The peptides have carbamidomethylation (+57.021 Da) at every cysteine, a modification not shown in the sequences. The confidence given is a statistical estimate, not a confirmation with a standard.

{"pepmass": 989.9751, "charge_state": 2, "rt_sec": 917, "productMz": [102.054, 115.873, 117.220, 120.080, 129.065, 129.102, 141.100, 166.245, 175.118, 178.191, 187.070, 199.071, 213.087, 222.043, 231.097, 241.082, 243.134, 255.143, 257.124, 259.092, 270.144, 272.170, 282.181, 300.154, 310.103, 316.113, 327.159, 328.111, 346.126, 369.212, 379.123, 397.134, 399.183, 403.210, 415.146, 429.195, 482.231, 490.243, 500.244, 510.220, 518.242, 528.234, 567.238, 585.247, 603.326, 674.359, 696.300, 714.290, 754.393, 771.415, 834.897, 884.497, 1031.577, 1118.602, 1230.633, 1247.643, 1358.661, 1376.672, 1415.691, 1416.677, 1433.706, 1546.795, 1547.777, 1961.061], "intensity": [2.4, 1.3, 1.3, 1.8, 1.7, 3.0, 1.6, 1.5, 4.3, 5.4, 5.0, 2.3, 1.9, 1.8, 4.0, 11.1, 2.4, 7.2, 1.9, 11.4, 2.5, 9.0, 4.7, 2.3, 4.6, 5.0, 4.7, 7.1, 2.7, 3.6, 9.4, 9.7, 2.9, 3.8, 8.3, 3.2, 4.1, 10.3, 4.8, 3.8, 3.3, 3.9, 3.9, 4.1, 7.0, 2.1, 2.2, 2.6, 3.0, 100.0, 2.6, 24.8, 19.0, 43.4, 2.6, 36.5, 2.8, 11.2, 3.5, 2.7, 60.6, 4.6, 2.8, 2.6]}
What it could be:
1. EESSLGEESFLPALSMPR (confidence 99%)
Elemental formula: C85H135N21O31S; Explained intensity: 83%; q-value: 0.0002; Measured neutral mass: 1977.936 Da
Fragment annotation: a1 = 102.054, F immonium = 120.080, y1 = 175.118, internal GE = 187.070, a2 = 231.097, b2-H2O = 241.082, y2-NH3 = 255.143, b2 = 259.092, y2 = 272.170, internal LPA = 282.181, internal LGE = 300.154, internal GEE = 316.113, b3-H2O = 328.111, b3 = 346.126, internal PALS = 369.212, y3 = 403.210, b4-H2O = 415.146, internal LGEE = 429.195, y4 = 490.243, b5-H2O = 528.234, b6-H2O = 585.247, y5 = 603.326, y6 = 674.359, b7-H2O = 714.290, y7-NH3 = 754.393, y7 = 771.415, y8 = 884.497, y9 = 1031.577, y10 = 1118.602, y11-NH3 = 1230.633, y11 = 1247.643, y12-H2O = 1358.661, y12 = 1376.672, y13-H2O = 1415.691, y13-NH3 = 1416.677, y13 = 1433.706, y14 = 1546.795

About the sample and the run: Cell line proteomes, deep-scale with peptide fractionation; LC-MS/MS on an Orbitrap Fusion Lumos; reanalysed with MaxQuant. Enzyme: trypsin. Instrument = Orbitrap Fusion Lumos.